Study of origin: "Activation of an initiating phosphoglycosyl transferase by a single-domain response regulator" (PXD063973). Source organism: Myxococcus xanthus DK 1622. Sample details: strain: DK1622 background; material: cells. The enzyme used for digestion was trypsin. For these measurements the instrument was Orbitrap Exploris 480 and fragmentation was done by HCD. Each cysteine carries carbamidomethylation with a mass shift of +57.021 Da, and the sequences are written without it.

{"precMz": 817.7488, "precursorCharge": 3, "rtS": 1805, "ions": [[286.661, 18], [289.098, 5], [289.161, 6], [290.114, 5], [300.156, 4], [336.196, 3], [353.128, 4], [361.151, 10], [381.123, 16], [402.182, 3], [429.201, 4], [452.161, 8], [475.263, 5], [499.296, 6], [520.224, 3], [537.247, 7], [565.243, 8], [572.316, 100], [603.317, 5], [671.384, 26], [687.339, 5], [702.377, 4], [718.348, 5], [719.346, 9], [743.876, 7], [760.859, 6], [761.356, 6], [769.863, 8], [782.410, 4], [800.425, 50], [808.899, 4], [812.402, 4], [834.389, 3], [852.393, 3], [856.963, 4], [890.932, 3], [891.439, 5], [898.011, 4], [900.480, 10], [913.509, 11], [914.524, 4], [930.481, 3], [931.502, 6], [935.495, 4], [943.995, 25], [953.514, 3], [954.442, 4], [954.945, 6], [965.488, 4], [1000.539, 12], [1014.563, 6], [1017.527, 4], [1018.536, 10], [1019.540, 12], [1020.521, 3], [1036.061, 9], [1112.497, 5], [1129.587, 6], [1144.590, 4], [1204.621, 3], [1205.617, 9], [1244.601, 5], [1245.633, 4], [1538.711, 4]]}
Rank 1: YGCALSSLINKDDTIEVPSVGGR 0.90
PTMs: only the fixed ones; Formula: C104H171N29O37S; Precursor mass error: +5.5 ppm; Explained intensity: 71%; Cleavages seen: 16 of 22; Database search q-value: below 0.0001; From protein: Cell division protein FtsA (ftsA, Q1D0T5); Position in protein: 260-282; Taxon: Myxococcus xanthus
Fragment ions: y6^2 = 286.661, internal-GCA = 289.098, y3 = 289.161, y7^2 = 336.196, a3 = 353.128, b3 = 381.123, internal-GCAL = 402.182, b4 = 452.161, y5 = 475.263, a5 = 537.247, b5 = 565.243, y6 = 572.316, y7 = 671.384, y14^2 = 743.876, b14-H2O^2 = 760.859, b14-NH3^2 = 761.356, b14^2 = 769.863, y8-H2O = 782.410, y8 = 800.425, b8-H2O = 834.389, b8 = 852.393, y16^2 = 856.963, b16^2 = 890.932, b16^2 13C = 891.439, y17^2 = 900.480, y9 = 913.509, y18^2 = 943.995, y19^2 = 1000.539, y10 = 1014.563, y20^2 = 1036.061, y11 = 1129.587, y22^2 = 1144.590, b14 = 1538.711
Probably co-isolated: VAEEWSLVDNLSGGR/2 at m/z 816.41, with b3 = 300.156, b4 = 429.201, y6 = 603.317, y7 = 718.348, y10 = 1017.527